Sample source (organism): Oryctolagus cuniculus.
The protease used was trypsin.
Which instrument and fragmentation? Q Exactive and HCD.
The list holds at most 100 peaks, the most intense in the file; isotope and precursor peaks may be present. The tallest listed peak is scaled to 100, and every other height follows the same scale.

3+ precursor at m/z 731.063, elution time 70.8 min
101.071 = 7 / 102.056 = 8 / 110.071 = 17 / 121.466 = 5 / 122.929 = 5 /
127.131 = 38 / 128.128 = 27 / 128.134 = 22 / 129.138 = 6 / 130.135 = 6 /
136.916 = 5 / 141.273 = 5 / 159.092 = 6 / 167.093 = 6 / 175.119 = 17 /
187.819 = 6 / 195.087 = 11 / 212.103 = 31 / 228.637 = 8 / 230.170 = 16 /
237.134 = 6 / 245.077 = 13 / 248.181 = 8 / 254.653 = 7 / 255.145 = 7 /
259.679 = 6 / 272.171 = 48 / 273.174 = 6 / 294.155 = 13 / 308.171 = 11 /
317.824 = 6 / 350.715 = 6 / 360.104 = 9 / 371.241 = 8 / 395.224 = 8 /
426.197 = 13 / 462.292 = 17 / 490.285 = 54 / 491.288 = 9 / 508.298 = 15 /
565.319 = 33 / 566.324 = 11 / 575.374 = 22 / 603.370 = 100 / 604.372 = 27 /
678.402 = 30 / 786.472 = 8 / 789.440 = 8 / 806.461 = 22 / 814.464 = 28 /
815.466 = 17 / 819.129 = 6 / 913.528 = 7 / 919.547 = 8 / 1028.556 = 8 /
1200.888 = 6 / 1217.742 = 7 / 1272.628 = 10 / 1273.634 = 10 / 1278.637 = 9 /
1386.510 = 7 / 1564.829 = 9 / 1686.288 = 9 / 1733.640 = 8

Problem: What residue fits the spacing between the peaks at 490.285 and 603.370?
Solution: The spacing comes out at 113.085. That corresponds to leucine or isoleucine (L/I), residue mass 113.084.

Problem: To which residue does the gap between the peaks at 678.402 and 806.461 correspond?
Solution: Measured gap 128.059 versus residue mass 128.059: a match to glutamine (Q).

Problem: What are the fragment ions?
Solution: 175.119 -> y1+ +R; 272.171 -> y2+ +P; 371.241 -> y3+ +V; 508.298 -> y4+ +H; 254.653 -> y4++; 565.319 -> y5+ +G; 678.402 -> y6+ +I; 806.461 -> y7+ +Q; 919.547 -> y8+ +I; 1278.637 -> y11+ +DED; 490.285 -> b2+ +(+229.16)-PY; 603.370 -> b3+ +L; 814.464 -> b5+ +PN; 913.528 -> b6+ +V; 1028.556 -> b7+ +D; 1272.628 -> b9+ +ED; 255.145 -> y2-NH3+; 789.440 -> y7-NH3+; 395.224 -> y7-NH3++; 462.292 -> a2+; 575.374 -> a3+; 786.472 -> a5+; 167.093 -> internal GH-CO; 195.087 -> internal GH; 212.103 -> internal PN; 237.134 -> internal HV; 245.077 -> internal DE; 294.155 -> internal GHV; 308.171 -> internal IGH; 360.104 -> internal DED; 426.197 -> internal PNVD; 101.071 -> imm Q; 102.056 -> imm E; 110.071 -> imm H; 230.170 -> tag ion; 127.131 -> tag reporter; 128.128 -> tag reporter; 128.134 -> tag reporter; 129.138 -> tag reporter; 130.135 -> tag reporter; 273.174 -> y2+ M+1; 491.288 -> b2+ M+1; 566.324 -> y5+ M+1; 604.372 -> b3+ M+1; 815.466 -> b5+ M+1; 1273.634 -> b9+ M+1

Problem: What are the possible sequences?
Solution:
1) (+229.16)-PYLPNVDEDIQIGHVPR | almost certain

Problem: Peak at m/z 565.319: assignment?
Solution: The ion at m/z 565.319 is y5+, corresponding to the last 5 residues (GHVPR), charge 1+.